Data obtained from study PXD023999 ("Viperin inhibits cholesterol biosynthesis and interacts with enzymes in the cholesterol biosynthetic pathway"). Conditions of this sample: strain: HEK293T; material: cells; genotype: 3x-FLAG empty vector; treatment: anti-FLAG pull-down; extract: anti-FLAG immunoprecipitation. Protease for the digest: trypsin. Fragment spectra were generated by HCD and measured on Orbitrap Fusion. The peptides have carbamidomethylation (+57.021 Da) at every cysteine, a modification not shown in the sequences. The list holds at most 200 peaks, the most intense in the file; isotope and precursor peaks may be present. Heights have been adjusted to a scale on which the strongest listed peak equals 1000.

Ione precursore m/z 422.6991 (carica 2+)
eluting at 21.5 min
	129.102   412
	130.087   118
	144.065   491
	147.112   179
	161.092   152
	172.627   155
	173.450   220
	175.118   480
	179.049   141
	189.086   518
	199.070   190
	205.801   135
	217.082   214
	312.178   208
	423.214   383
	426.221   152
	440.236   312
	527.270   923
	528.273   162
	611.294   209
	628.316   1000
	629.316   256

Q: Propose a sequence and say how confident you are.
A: DTTSQHR
Confidence: very high

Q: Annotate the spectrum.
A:
  175.118 y1
  189.086 a2
  199.070 b2-H2O
  217.082 b2
  312.178 y2
  440.236 y3
  527.270 y4
  528.273 y4 M+1
  611.294 y5-NH3
  628.316 y5
  629.316 y5 M+1

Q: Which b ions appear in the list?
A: b2.

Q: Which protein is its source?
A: Death-inducer obliterator 1 (DIDO1, Q9BTC0), residues 839 to 845; it is shared, with other genes numbering 1.

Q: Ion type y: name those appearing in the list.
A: y1, y2, y3, y4 and y5.

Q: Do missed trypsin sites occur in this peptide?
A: Zero missed sites.